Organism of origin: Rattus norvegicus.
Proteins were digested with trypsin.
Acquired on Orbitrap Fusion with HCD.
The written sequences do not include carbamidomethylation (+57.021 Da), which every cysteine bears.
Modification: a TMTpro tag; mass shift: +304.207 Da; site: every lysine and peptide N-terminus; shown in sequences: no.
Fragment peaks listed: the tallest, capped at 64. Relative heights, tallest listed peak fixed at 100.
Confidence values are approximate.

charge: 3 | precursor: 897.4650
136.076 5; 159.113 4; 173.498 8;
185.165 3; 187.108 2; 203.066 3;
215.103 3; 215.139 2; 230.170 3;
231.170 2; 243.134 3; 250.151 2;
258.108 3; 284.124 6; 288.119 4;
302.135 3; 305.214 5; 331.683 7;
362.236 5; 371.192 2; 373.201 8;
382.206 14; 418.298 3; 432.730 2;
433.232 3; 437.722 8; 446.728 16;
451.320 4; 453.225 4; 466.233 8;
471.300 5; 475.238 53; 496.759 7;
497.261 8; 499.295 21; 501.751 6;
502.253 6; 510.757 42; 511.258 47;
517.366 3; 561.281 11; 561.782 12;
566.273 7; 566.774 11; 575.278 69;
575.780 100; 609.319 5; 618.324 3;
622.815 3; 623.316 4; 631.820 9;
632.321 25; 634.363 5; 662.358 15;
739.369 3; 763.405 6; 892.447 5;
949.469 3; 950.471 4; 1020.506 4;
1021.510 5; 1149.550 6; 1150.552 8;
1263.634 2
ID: TDADQQVSILAVPAEEPGSFGVR
Posterior probability: 60%
Close rivals: SGHEIWEEFSMSFTPAVK (10%)
Different peptides fit this precursor.
Neutral mass: 2689.373 Da
Fragment assignments, assuming the first:
136.076 5 (?); 159.113 4 (?); 173.498 8 (?);
185.165 3 (?); 187.108 2 (?); 203.066 3 (?);
215.103 3 (?); 215.139 2 (?); 230.170 3 (?);
231.170 2 (?); 243.134 3 (?); 250.151 2 (?);
258.108 3 (?); 284.124 6 (?); 288.119 4 (?);
302.135 3 (?); 305.214 5 (tag ion); 331.683 7 (?);
362.236 5 (?); 371.192 2 (?); 373.201 8 (?);
382.206 14 (?); 418.298 3 (?); 432.730 2 (?);
433.232 3 (?); 437.722 8 (?); 446.728 16 (?);
451.320 4 (?); 453.225 4 (?); 466.233 8 (?);
471.300 5 (?); 475.238 53 (?); 496.759 7 (?);
497.261 8 (?); 499.295 21 (?); 501.751 6 (?);
502.253 6 (?); 510.757 42 (?); 511.258 47 (?);
517.366 3 (?); 561.281 11 (?); 561.782 12 (?);
566.273 7 (?); 566.774 11 (?); 575.278 69 (?);
575.780 100 (?); 609.319 5 (?); 618.324 3 (?);
622.815 3 (y12(2+)); 623.316 4 (y12(2+)+i); 631.820 9 (?);
632.321 25 (?); 634.363 5 (?); 662.358 15 (?);
739.369 3 (?); 763.405 6 (?); 892.447 5 (?);
949.469 3 (?); 950.471 4 (?); 1020.506 4 (?);
1021.510 5 (?); 1149.550 6 (b8); 1150.552 8 (b8+i);
1263.634 2 (?)